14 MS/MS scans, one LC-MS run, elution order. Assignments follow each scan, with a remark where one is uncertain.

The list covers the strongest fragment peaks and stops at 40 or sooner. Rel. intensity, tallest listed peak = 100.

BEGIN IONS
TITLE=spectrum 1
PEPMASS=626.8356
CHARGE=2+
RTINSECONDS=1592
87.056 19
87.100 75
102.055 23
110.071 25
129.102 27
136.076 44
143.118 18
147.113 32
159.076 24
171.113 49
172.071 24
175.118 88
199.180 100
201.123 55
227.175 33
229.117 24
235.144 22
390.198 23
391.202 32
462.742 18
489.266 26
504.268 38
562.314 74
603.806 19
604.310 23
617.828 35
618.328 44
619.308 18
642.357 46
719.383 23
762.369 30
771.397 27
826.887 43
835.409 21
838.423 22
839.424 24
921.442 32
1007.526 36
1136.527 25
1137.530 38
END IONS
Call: EVPREPEQLR
Certainty: 85%
Measured neutral mass: 1251.657 Da
Identified fragments: 175.118 y1; 562.314 y9^2; 201.123 a2; 642.357 y5; 618.328 p-17^2; 504.268 y8-17^2; 1007.526 y8-17; 617.828 p-18^2; 771.397 y6; 229.117 b2; 102.055 a1

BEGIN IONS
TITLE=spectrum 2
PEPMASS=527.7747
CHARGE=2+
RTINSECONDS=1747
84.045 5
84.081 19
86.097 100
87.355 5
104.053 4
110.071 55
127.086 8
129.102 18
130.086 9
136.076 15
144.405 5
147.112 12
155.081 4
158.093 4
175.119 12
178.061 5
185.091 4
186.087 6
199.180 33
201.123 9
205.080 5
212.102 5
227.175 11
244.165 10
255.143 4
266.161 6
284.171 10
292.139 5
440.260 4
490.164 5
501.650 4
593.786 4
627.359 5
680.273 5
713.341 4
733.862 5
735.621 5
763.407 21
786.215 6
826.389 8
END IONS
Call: none found
Measured neutral mass: 1053.535 Da

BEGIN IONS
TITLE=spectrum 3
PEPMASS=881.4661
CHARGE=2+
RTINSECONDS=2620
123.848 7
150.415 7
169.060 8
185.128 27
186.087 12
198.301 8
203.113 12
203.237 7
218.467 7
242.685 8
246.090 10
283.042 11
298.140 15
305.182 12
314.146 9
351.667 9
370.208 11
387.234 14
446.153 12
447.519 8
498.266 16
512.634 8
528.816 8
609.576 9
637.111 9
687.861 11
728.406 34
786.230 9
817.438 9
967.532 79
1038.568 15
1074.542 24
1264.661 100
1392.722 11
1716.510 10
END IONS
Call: ALGQQPEAPAAPVQTQR
Certainty: 90%
Measured neutral mass: 1760.918 Da
Identified fragments: 1264.661 y12; 967.532 y9; 728.406 y6; 185.128 b2; 498.266 b5; 1038.568 y10; 298.140 internal-PEA; 186.087 internal-GQ; 370.208 b4; 687.861 y13-18^2; 1392.722 y13; 314.146 internal-GQQ

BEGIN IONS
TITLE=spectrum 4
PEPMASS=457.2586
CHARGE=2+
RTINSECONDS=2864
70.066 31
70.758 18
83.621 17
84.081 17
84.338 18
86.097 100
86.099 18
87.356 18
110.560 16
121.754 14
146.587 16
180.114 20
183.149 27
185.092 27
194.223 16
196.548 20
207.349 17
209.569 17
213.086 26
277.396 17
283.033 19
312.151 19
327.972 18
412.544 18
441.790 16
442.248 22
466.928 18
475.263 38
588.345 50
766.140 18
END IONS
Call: DPILSNVR
Certainty: 90%
Measured neutral mass: 912.503 Da
Identified fragments: 86.097 immonium L/I; 588.345 y5; 475.263 y4; 70.066 immonium P; 185.092 a2; 213.086 b2

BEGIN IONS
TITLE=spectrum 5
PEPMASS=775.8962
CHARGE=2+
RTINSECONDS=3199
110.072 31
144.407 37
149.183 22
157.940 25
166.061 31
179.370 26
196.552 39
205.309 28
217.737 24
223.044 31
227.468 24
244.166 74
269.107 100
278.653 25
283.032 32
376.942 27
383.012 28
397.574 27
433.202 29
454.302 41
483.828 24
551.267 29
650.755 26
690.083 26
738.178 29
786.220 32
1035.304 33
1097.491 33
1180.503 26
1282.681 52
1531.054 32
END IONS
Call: MHGGGPTVTAGMPLPK
Certainty: 60%
Measured neutral mass: 1549.778 Da
Identified fragments: 269.107 b2; 244.166 y2; 1282.681 y14; 454.302 y4; 1097.491 b12; 110.072 immonium H

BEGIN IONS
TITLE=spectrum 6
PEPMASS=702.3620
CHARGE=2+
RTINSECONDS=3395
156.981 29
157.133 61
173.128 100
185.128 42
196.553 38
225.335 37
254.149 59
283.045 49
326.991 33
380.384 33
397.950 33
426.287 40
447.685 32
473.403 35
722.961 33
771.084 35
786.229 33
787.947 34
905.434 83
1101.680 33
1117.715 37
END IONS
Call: AISINPDSAQPYK
Certainty: 60%
Measured neutral mass: 1402.709 Da
Identified fragments: 905.434 y8; 157.133 a2; 254.149 b3-18; 185.128 b2

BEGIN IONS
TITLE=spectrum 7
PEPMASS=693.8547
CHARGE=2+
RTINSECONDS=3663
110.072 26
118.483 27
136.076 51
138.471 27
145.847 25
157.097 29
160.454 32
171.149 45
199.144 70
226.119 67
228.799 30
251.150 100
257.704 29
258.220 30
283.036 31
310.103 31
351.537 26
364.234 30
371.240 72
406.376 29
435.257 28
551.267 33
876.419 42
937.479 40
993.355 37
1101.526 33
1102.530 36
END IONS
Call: VVSPQFGADDPVR
Certainty: 90%
Measured neutral mass: 1385.695 Da
Identified fragments: 371.240 y3; 199.144 b2; 171.149 a2; 876.419 y8; 1102.530 y10 iso1; 1101.526 y10; 551.267 y10^2

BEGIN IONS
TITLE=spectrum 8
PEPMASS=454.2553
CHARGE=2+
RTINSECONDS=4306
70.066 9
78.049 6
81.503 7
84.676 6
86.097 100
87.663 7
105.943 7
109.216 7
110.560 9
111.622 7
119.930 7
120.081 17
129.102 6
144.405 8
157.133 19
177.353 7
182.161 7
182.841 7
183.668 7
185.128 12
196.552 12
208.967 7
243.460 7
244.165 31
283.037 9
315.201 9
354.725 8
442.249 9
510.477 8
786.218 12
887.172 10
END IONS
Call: LANFFAPK
Certainty: 90%
Measured neutral mass: 906.496 Da
Identified fragments: 86.097 immonium L/I; 244.165 y2; 157.133 a2; 120.081 immonium F; 185.128 b2; 315.201 y3; 70.066 immonium P; 129.102 y1-18

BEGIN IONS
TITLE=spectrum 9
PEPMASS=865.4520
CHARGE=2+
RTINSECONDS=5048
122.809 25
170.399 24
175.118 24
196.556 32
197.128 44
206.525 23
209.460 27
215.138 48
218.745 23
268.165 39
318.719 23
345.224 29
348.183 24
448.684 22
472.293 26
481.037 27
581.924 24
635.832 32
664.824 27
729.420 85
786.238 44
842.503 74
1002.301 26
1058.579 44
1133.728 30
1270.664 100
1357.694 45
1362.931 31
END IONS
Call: ITASSPDTDLPTVSGLR
Certainty: 99%
Measured neutral mass: 1728.889 Da
Identified fragments: 1270.664 y12; 729.420 y7; 842.503 y8; 215.138 b2; 1357.694 y13; 1058.579 y10; 197.128 b2-18; 268.165 b3-18; 635.832 y12^2; 345.224 y3; 175.118 y1

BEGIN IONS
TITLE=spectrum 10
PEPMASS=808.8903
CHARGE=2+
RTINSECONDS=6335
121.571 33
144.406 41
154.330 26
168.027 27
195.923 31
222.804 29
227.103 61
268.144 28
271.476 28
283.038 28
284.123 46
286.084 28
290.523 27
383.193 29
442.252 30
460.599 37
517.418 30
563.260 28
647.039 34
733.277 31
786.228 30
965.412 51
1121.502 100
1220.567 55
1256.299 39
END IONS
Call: LGPEVGVESWDLC[Carbamidomethyl]R
Certainty: 90%
Measured neutral mass: 1615.766 Da
Identified fragments: 1121.502 y9; 1220.567 y10; 965.412 y7; 284.123 internal-GPE; 383.193 internal-GPEV; 563.260 y4

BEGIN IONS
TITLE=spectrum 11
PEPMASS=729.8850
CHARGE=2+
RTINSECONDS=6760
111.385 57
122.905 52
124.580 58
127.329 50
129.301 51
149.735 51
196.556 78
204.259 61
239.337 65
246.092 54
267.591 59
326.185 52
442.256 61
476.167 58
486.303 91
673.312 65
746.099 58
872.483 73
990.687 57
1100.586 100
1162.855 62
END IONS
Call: NMIDLTAVDIPTR
Certainty: 90%
Measured neutral mass: 1457.755 Da
Identified fragments: 1100.586 y10; 486.303 y4; 872.483 y8; 246.092 b2

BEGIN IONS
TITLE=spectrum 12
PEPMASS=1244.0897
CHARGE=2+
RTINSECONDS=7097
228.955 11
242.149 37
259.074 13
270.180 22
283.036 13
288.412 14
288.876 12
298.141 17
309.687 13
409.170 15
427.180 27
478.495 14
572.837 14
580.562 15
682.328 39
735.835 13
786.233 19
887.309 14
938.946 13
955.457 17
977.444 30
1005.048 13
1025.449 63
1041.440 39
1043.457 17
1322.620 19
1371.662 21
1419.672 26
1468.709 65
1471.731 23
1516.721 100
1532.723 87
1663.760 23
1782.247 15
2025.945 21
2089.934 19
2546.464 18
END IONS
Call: GVIQPAEEM[Oxidation]PPPTVPMDYSWAR
Certainty: 85%
Measured neutral mass: 2486.165 Da
Identified fragments: 1516.721 y13; 1025.449 y8; 682.328 y5; 427.180 internal-PAEE; 1419.672 y12; 1663.760 y14; 270.180 b3; 2025.945 y18-64; 2089.934 y18; 1322.620 y11; 298.141 internal-PAE

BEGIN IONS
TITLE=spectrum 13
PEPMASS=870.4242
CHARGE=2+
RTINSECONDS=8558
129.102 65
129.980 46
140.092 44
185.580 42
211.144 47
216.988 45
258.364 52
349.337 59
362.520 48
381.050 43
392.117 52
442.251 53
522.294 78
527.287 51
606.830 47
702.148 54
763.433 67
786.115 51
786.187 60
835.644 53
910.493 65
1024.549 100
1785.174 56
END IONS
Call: AGC[Carbamidomethyl]NAELGGFAGLFDLK
Certainty: 90%
Measured neutral mass: 1738.834 Da
Identified fragments: 1024.549 y10; 522.294 y4; 763.433 y7; 910.493 y8; 129.102 y1-18

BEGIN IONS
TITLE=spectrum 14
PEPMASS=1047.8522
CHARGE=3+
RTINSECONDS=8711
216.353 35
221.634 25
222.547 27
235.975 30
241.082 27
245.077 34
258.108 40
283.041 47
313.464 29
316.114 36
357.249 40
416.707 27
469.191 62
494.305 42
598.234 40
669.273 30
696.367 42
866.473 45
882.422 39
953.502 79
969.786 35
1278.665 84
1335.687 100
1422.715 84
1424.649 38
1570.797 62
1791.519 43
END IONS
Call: QELDEALTNMGLGSLFSGPDLSGISDHPLK
Certainty: 90%
Measured neutral mass: 3140.535 Da
Identified fragments: 1335.687 y13; 1422.715 y14; 1278.665 y12; 953.502 y9; 469.191 b4-17; 866.473 y8; 494.305 y4; 696.367 y6; 598.234 b5-17; 357.249 y3; 258.108 b2; 882.422 b8-18; 316.114 internal-DEA; 245.077 internal-DE; 669.273 b6-17; 241.082 b2-17

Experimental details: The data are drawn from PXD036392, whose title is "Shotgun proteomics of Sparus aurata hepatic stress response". organism=Sparus aurata. Sample conditions: material: liver; trial: hypoxia; time: 48 h. The digest was prepared with trypsin. Acquired on Q Exactive.